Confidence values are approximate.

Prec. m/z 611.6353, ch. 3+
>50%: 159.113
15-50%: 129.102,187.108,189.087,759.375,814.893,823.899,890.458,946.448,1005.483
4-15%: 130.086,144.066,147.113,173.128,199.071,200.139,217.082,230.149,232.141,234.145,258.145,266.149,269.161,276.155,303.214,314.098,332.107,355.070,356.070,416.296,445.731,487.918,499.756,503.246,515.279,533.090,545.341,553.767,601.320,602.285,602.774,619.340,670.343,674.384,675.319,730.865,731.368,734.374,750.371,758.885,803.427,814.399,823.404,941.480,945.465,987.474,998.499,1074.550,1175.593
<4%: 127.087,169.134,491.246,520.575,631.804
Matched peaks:
129.10	y1-H2O
130.09	y1-NH3
147.11	y1
159.11	a2
187.11	b2
189.09	internal ST
230.15	internal TK
234.15	y2
258.15	internal KE
491.25	y4
515.28	internal PSTTK
619.34	y5
730.87	y13++
731.37	y13++ isotope
734.37	y6
750.37	y14-H2O++
759.38	y14++
814.89	y15-H2O++
823.90	y15++
946.45	y8
1074.55	y9
1175.59	y10
Candidates:
  SVEGPSTTKPDN(+0.98)KEQSK, 98%
Modifications: deamidation on N12
Molecular formula: C75H125N21O32
Mass error: +2.2 ppm
Intensity explained: 53%
Cleavages seen: 11 of 16
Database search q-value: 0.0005
Order not shown by the fragments: S1-V2, P5-T7, P10-D11, E14-Q15

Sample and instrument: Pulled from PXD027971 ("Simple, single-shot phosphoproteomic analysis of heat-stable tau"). Organisms in this study: Macaca mulatta and Rattus norvegicus. Recorded for this sample: material: dorsolateral prefrontal cortex; time: 25.3 years of age; age group: aged; extract: heat-stable fraction, total lysate (unenriched). Cleaved with trypsin. The experiment used Q Exactive as its mass spectrometer.